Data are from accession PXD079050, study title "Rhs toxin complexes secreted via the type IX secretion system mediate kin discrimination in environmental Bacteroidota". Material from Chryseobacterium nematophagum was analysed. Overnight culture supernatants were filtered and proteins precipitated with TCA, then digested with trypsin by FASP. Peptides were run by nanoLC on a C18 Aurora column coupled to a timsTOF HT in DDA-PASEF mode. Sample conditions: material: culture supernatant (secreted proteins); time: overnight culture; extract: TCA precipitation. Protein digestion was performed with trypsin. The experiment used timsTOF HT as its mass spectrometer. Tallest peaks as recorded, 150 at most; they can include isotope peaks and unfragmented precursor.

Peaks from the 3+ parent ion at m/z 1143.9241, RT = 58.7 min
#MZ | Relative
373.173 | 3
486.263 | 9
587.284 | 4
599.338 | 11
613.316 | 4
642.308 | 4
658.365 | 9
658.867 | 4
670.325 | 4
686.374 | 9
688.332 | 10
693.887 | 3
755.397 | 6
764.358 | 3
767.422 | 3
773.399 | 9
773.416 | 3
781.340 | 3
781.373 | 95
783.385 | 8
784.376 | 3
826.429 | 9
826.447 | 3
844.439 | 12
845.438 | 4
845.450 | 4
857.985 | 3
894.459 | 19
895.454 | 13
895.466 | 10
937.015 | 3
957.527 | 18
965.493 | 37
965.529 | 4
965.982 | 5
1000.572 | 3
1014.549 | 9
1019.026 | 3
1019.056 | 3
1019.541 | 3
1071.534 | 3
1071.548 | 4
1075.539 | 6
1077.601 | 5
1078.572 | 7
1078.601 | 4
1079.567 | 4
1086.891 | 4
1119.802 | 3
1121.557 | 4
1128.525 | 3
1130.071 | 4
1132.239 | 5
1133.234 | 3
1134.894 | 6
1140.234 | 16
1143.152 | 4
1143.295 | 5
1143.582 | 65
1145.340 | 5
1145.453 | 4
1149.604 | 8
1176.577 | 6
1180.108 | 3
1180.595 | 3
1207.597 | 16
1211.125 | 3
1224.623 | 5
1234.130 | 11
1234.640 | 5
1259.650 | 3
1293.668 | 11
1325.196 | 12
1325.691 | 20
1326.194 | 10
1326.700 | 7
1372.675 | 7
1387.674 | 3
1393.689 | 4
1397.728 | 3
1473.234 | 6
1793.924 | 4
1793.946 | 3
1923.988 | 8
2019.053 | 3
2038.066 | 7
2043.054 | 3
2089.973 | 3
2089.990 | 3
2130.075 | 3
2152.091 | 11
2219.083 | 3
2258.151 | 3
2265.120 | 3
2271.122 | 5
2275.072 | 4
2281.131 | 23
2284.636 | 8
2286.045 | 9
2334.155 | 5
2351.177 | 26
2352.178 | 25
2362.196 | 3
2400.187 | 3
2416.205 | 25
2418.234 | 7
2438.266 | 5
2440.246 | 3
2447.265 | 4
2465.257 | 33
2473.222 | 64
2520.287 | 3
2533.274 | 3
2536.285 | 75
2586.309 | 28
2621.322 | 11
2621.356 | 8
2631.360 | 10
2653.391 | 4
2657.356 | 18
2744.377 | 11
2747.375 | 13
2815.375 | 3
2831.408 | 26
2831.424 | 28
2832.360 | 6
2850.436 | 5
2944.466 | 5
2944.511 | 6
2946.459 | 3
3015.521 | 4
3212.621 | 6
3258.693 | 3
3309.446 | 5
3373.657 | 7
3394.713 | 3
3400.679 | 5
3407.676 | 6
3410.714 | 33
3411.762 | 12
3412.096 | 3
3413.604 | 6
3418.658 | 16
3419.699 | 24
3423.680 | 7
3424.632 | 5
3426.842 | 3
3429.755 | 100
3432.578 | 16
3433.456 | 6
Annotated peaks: 781.373 y7 | 894.459 y8 | 965.493 y9 | 1078.572 y10 | 1149.604 y11 | 1393.689 y13 | 2043.054 y19 | 2130.075 y20 | 2258.151 y21 | 1180.108 y22(2+) | 2416.205 y23 | 2473.222 y24 | 2586.309 y25 | 1293.668 y25(2+) | 2657.356 y26 | 2744.377 y27 | 1372.675 y27(2+) | 2831.408 y28 | 2944.511 y29 | 3015.521 y30 | 486.263 b5 | 599.338 b6 | 686.374 b7 | 773.399 b8 | 844.439 b9 | 957.527 b10 | 1014.549 b11 | 1071.548 b12 | 1923.988 b20 | 1019.026 b21(2+) | 2152.091 b22 | 2281.131 b23 | 1176.577 b24(2+) | 2465.257 b25 | 2536.285 b26 | 1325.196 b27(2+) | 3212.621 b32 | 764.358 y7-NH3 | 688.332 y13-H2O(2+) | 755.397 b8-H2O | 826.429 b9-H2O | 2019.053 b21-H2O | 2334.155 b24-H2O | 2447.265 b25-H2O | 1224.623 b25-NH3(2+) | 1259.650 b26-H2O(2+) | 2631.360 b27-H2O | 1473.234 b30-NH3(2+) | 3429.755 parent | 845.438 b9+i | 845.450 b9+i | 895.466 y8+i | 1079.567 y10+i | 1325.691 b27(2+)+i | 1326.194 b27(2+)+2i | 1326.700 b27(2+)+3i
Match: TAIEALSSALGGTQSLHTNALDEAIALPTDYSAK (confidence 0.99)
PTMs: none; Formula: C148H241N39O54; Theoretical neutral mass: 3428.7311 Da; Precursor error: +5.6 ppm; Matched intensity: 57%; Bonds covered: 21 of 33; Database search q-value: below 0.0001